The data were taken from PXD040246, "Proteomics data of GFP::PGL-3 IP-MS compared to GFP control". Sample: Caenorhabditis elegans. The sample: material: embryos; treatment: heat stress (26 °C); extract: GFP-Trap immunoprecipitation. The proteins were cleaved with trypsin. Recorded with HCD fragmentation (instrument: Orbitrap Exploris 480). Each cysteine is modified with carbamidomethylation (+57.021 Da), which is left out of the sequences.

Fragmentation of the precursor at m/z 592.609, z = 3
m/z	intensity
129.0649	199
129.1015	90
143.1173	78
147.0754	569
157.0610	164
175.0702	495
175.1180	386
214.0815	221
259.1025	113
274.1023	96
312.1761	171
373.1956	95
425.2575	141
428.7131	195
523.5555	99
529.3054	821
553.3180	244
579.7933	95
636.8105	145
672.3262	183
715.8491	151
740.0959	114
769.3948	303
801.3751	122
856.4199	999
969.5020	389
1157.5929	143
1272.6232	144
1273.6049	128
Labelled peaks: 147.08 (a2), 157.06 (b2-H2O), 175.07 (b2), 175.12 (y1), 214.08 (b3-H2O), 259.10 (int(SGN)), 274.10 (int(SAD)), 312.18 (y2), 425.26 (y3), 428.71 (y7^2+), 553.32 (y4), 636.81 (y11^2+), 672.33 (y12^2+), 715.85 (y13^2+), 769.39 (y6), 801.38 (y15^2+), 856.42 (y7), 969.50 (y8), 1157.59 (y10), 1272.62 (y11)
Best match: SSGNSADSTISSEQLHR
Reliability: firm
Alternatives: -
Elemental formula: C69H114N24O31; Backbone bonds with an ion: 12 of 16; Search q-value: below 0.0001; Protein: RNA/RNP complex-1-interacting phosphatase homolog (pir-1, Q22707); Position in protein: 213-229; Residues whose order the peaks leave open: G3-N4, S8-T9, S12-E13